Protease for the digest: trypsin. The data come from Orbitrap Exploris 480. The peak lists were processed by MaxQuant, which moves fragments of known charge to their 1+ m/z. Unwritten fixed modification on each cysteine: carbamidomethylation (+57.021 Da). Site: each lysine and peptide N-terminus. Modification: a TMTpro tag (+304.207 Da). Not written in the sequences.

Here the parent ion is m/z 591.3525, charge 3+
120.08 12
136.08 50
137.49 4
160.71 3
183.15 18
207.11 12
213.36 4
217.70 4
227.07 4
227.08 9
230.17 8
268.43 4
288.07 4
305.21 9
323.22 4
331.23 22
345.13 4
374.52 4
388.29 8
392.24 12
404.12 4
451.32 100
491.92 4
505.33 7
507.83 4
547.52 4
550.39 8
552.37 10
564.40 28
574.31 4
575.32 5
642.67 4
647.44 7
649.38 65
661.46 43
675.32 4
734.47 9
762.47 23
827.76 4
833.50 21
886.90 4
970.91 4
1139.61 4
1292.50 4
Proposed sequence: SLSGLAYDPIK
Reliability: very high
Theoretical neutral mass: 1771.0377 Da; Error: -1.1 ppm; Bond coverage: 8 of 10; Measured neutral mass: 1771.036 Da
Fragment annotation: 451.32: y1+ | 564.40: y2+ | 661.46: y3+ | 331.23: y3++ | 392.24: b1+ | 505.33: b2+ | 649.38: b4+ | 762.47: b5+ | 833.50: b6+ | 734.47: a5+ | 136.08: imm. Y | 305.21: tag ion